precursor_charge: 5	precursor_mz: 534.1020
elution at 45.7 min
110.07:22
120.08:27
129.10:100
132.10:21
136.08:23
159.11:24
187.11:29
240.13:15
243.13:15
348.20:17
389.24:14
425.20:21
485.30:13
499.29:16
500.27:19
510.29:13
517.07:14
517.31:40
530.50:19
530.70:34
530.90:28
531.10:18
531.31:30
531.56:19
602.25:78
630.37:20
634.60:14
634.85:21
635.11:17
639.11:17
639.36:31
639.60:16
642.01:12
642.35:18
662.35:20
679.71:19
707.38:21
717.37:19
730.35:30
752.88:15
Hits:
#1 SGREGDKHTLSKKELKELIQKEL (prob. 0.90)
Mods: none; Calculated mass: 2665.4763 Da; Error: -1.0 ppm; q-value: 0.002; Source protein: Protein S100-A6 (S100A6, P06703); Position in protein: 20-42; Order not shown by the fragments: S1-D6, H8-E17, I19-Q20, K21-E22
Ions assigned:
602.25  b(6)
530.70  precursor-NH3⁵⁺
730.35  b(7)
531.31  precursor-NH3⁵⁺+3i
530.90  precursor-NH3⁵⁺+i
110.07  immonium H
132.10  y(1)
425.20  b(8)-H2O²⁺
630.37  y(5)
530.50  precursor-H2O⁵⁺
679.71  b(18)³⁺
500.27  y(4)-NH3
531.10  precursor-NH3⁵⁺+2i
642.35  b(17)³⁺+i
499.29  y(4)-H2O
243.13  y(2)-H2O
389.24  y(3)
642.01  b(17)³⁺

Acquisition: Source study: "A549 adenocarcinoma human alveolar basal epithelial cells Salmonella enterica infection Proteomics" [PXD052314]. The study covers Escherichia coli and Homo sapiens. Sample details: strain: A549; material: cells. Keep in mind that nobody digested this sample with a protease before measuring it. The measurements used Orbitrap Exploris 480 as the mass spectrometer and HCD for fragmentation.